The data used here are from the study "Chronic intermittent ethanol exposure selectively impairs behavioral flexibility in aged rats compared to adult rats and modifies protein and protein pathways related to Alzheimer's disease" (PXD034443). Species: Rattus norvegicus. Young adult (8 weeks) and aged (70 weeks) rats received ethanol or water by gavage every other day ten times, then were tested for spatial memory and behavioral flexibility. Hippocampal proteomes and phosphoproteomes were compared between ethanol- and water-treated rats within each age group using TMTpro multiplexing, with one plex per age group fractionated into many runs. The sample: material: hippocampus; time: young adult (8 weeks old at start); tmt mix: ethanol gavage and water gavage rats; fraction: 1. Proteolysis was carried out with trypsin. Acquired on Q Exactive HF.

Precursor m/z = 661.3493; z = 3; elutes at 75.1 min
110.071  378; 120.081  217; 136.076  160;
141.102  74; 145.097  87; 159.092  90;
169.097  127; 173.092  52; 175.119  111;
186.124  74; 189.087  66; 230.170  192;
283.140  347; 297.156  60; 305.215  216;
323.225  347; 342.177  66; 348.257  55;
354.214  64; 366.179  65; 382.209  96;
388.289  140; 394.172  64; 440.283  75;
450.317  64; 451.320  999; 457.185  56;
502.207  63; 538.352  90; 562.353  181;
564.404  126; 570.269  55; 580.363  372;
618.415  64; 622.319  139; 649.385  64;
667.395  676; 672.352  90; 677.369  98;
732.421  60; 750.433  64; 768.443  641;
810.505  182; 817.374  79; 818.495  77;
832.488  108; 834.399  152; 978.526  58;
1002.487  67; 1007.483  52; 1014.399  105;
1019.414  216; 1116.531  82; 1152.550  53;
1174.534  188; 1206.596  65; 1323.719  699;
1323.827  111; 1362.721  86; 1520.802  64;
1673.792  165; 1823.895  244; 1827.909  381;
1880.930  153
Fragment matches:
* 451.320 = y(1) +K(tmtpro)
* 580.363 = y(2) +E
* 667.395 = y(3) +S
* 768.443 = y(4) +T
* 342.177 = b(4)
* 502.207 = b(5) +C(cam)
* 562.353 = y(2)-H2O
* 649.385 = y(3)-H2O
* 750.433 = y(4)-H2O
* 283.140 = internal PAN
* 382.209 = internal PANV
* 120.081 = Imm-F
* 305.215 = cleaved tag
Candidate peptides:
- LGGNC(cam)IFAPANVTSEK(tmtpro)	90%
Chemical formula: C80[13C]7H141N21[15N]2O27S
Calculated monoisotopic mass: 1981.0264 Da
Matched intensity: 38%
Backbone bonds with an ion: 6 of 15
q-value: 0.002
Organism: Rattus norvegicus